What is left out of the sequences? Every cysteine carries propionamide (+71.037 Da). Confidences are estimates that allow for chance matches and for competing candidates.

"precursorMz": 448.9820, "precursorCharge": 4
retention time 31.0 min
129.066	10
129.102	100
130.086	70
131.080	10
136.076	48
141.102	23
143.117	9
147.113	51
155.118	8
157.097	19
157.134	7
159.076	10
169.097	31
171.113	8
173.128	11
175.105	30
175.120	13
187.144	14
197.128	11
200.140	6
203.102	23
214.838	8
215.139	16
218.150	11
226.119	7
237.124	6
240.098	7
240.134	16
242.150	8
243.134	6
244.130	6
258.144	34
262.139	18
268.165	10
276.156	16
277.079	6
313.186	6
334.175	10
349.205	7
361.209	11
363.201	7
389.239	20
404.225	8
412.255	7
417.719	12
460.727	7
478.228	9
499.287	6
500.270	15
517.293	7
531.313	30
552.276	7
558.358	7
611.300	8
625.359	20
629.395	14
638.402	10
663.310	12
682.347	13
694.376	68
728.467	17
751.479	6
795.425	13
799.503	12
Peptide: KYADGQKEINEQLEK
ID confidence: 0.99
Modified residues: none | Chemical formula: C77H125N21O28 | Matched intensity: 38% | Bond coverage: 8 of 14 | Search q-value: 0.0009 | Protein match: Ribosomal protein L3 (PANT1444_LOCUS20510, A0A7S0NGC1) | Precursor neutral mass: 1791.899 Da | Residues the ladder does not order: K1-A3, G5-Q6, K7-E8, I9-E11
Matched peaks:
y1-H2O 129.102
y1-NH3 130.086
y1 147.113
immonium Y 136.076
y2-H2O 258.144
y3 389.239
y2 276.156
y4-NH3 500.270
b6 663.310
b4 478.228
b8 2+ 460.727
y4 517.293
b3 363.201
y4-H2O 499.287

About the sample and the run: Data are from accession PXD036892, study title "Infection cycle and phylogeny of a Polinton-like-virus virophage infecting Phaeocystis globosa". The study isolates and characterises a virophage (PgVV-14T) that co-infects the alga Phaeocystis globosa together with the giant virus PgV-14T. Proteomics was done on purified viral particles, a virophage-only lysate, and infected versus control cells at early, middle and late infection (4, 6 and 8 h). Experimental condition: method: Q Exactive HF. The peptides result from digestion with trypsin. Acquired with HCD fragmentation.